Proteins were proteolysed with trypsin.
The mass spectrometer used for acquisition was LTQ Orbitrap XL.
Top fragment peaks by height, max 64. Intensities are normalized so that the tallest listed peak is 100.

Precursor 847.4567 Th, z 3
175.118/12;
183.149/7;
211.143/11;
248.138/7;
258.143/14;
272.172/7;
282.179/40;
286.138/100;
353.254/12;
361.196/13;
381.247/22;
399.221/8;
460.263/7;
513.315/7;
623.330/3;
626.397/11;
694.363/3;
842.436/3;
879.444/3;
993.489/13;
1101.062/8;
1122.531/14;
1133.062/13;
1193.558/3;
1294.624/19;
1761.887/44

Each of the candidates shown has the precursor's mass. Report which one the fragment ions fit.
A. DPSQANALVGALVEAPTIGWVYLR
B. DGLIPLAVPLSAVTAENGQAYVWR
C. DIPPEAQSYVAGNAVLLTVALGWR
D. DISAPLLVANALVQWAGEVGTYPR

DGLIPLAVPLSAVTAENGQAYVWR, listed as B. b and y ion matches: 1 for A, 13 for B, 2 for C and 2 for D.

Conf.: 99%
Fragment assignments:
  175.118 y1
  183.149 internal IP-CO
  211.143 internal IP
  258.143 a3
  282.179 internal PLA
  286.138 b3
  361.196 y2
  381.247 internal GLIP
  399.221 b4
  460.263 y3
  623.330 y4
  694.363 y5
  879.444 y7
  993.489 y8
  1122.531 y9
  1193.558 y10
  1294.624 y11
  1761.887 y16